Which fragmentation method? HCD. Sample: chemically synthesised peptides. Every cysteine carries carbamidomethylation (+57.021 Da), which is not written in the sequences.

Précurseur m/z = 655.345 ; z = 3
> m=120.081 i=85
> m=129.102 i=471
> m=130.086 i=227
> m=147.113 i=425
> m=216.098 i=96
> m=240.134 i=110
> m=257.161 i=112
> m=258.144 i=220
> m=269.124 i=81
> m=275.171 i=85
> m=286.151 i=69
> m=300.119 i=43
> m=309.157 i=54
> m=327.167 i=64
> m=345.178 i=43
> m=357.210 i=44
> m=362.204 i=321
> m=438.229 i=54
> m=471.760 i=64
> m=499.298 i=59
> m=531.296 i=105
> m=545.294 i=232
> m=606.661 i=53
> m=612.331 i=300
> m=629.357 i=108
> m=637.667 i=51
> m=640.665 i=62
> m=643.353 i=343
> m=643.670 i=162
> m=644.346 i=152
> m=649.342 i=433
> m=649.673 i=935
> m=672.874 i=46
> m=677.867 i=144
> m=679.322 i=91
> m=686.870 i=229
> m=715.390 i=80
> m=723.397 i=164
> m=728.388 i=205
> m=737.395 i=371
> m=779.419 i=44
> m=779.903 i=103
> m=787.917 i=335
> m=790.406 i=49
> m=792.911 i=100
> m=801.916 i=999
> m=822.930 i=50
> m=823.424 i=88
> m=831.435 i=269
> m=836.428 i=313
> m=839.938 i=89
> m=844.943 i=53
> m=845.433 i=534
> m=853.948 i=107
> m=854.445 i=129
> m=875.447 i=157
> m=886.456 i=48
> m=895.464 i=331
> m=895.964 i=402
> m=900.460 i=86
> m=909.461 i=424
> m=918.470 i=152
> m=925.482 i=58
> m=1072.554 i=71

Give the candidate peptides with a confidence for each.
ERVATRTQFPVSTESQK (99%)

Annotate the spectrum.
147.113 y1 | 275.171 y2 | 362.204 y3 | 679.322 y6 | 875.447 y8 | 438.229 y8^2 | 790.406 y14^2 | 839.938 y15^2 | 612.331 y16^3 | 286.151 b2 | 357.210 b6^2 | 471.760 b8^2 | 545.294 b9^2 | 643.353 b11^2 | 686.870 b12^2 | 737.395 b13^2 | 801.916 b14^2 | 845.433 b15^2 | 909.461 b16^2 | 129.102 y1-H2O | 130.086 y1-NH3 | 257.161 y2-H2O | 258.144 y2-NH3 | 345.178 y3-NH3 | 831.435 y15-NH3^2 | 269.124 b2-NH3 | 925.482 b8-NH3 | 1072.554 b9-NH3 | 677.867 b12-H2O^2 | 728.388 b13-H2O^2 | 792.911 b14-H2O^2 | 836.428 b15-H2O^2 | 900.460 b16-H2O^2 | 649.342 precursor-H2O^3 | 649.673 precursor-NH3^3 | 216.098 internal-SQ | 120.081 immonium F